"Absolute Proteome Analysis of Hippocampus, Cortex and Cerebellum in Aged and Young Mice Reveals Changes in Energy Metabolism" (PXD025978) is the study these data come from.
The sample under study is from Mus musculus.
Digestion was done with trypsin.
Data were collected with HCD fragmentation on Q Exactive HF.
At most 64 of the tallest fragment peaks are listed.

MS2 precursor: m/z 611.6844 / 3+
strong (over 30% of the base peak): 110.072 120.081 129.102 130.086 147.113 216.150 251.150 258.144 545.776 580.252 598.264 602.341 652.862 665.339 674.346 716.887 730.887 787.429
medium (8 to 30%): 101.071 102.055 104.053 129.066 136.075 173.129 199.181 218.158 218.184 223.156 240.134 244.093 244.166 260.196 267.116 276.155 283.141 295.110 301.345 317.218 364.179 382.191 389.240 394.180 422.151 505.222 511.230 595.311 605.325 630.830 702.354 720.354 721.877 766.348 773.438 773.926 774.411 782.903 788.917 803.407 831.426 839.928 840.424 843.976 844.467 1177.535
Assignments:
- immonium M, 104.053
- y1-H2O, 129.102
- y1-NH3, 130.086
- immonium Y, 136.075
- y1, 147.113
- internal VAS-H2O, 240.134
- internal VAS, 258.144
- y2, 260.196
- b9^2, 545.776
- b10^2, 595.311
- b11^2, 630.830
- b12-H2O^2, 665.339
- b12^2, 674.346
- b13-H2O^2, 721.877
- b13^2, 730.887
- b6-NH3, 774.411
- b14^2, 787.429
- b15^2, 843.976
Peptide matches:
- RRYMLASPDVASILLK (fairly high, 90%)
Mods: none; Elemental formula: C82H141N23O22S; Error: -1.6 ppm; Intensity explained: 45%; Bonds covered: 7 of 15; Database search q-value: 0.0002; Organism: Mus musculus; Precursor neutral mass: 1832.031 Da; Order not shown by the fragments: R1-D9
Likely also present: HLMESPANEMTPTRFAEIIEK/4 at m/z 611.80, with b2 251.150, y2 276.155, b3 382.191, y3 389.240, b4 511.230, b5 598.264